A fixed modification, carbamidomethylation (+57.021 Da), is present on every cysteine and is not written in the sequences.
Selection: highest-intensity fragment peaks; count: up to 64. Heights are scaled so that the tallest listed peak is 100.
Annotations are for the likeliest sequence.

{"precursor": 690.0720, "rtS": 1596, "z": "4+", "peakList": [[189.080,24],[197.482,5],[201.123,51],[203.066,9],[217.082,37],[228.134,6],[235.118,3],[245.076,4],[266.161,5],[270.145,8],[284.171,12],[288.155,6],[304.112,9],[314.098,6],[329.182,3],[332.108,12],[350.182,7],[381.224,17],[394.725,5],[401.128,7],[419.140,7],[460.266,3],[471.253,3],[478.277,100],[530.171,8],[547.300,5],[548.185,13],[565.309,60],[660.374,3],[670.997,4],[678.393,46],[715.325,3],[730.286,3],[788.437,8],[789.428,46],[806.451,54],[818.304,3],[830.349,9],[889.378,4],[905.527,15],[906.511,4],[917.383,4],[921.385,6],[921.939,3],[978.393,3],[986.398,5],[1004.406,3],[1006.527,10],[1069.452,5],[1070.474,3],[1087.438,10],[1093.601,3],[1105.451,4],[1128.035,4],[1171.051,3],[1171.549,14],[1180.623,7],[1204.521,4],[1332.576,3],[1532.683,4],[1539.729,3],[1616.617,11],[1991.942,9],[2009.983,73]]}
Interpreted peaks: b2 at 201.12 | int. SD at 203.07 | int. SE at 217.08 | int. VQ at 228.13 | int. PH at 235.12 | int. DE at 245.08 | y2-H2O at 266.16 | b3-H2O at 270.15 | y2 at 284.17 | b3 at 288.16 | int. SES at 304.11 | int. ESD-H2O at 314.10 | int. TVQ at 329.18 | int. ESD at 332.11 | y3 at 381.22 | y7-H2O++ at 394.73 | int. SESD at 419.14 | y4-H2O at 460.27 | int. PASSK at 471.25 | y4 at 478.28 | y10++ at 547.30 | y5 at 565.31 | y6 at 678.39 | b7-H2O at 730.29 | y7-H2O at 788.44 | y7-NH3 at 789.43 | y7 at 806.45 | y8 at 905.53 | y10 at 1093.60 | y22++ at 1171.05 | y11 at 1180.62 | y14 at 1539.73 | y19 at 2009.98
Likeliest peptide: SISESDEPASSKEDDSSTVQLSPPHK [near certain, 99%]
Mods: none
Molecular formula: C113H181N31O49
Theoretical neutral mass: 2756.2624 Da
Intensity explained: 76%
Backbone bonds with an ion: 14 of 25
Source protein: AMP-activated protein kinase glycogen-binding domain-containing protein (SMACR_07073, A0A8S8ZLW7)
Protein positions: 1139-1164
Taxon: Sordaria macrospora
Cleavage: one end was not made by the enzyme

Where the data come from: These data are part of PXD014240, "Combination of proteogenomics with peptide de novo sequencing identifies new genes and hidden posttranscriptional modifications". The sample material stems from Sordaria macrospora. The sample: strain: R19027 (wild type); genotype: wild type; genome: PRJNA391581; material: mycelium; time: 7 days; medium: BMM liquid medium; method: trypsin digestion, pH 8. Proteolytic enzyme: trypsin.